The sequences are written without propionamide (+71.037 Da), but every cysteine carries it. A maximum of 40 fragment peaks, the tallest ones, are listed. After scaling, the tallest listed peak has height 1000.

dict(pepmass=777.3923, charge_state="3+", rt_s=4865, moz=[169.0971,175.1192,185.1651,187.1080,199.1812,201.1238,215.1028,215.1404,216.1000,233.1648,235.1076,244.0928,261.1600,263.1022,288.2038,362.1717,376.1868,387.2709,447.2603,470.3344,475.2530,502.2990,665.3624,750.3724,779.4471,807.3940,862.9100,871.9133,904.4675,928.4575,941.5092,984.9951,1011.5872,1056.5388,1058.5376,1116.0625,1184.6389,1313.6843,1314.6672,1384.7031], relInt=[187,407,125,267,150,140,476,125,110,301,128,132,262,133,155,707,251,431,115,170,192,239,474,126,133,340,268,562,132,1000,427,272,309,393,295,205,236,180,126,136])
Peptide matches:
1) VDFLIENDAEKDYLYDVLR (99%)
Molecular formula: C106H160N24O35
Matched intensity: 83%
From protein: Harmonin (USH1C, Q3MHQ0)
Protein's organism: Bos taurus
Peaks accounted for: {"y15(2+)": 928.4575, "b3": 362.1717, "y14(2+)": 871.9133, "b2": 215.1028, "y5": 665.3624, "y3": 387.2709, "y7": 941.5092, "y1": 175.1192, "y8": 1056.5388, "y13(2+)": 807.3940, "internal-FL-CO": 233.1648, "y17(2+)": 1058.5376, "y16(2+)": 984.9951, "y14-H2O(2+)": 862.9100, "a2": 187.1080, "internal-FL": 261.1600, "internal-DFL": 376.1868, "y4": 502.2990, "y9": 1184.6389, "b4": 475.2530, "y10": 1313.6843, "y2": 288.2038, "y11": 1384.7031, "internal-DF": 263.1022, "internal-EN": 244.0928, "internal-DF-CO": 235.1076, "y12(2+)": 750.3724, "a4": 447.2603, "internal-EN-CO": 216.1000}

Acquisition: Sample from Bos taurus. The sample: strain: German Holstein; material: kidney cortex and medulla; medium: total mixed ration, 15% crude protein. Protease for the digest: trypsin. Instrument = Q Exactive HF.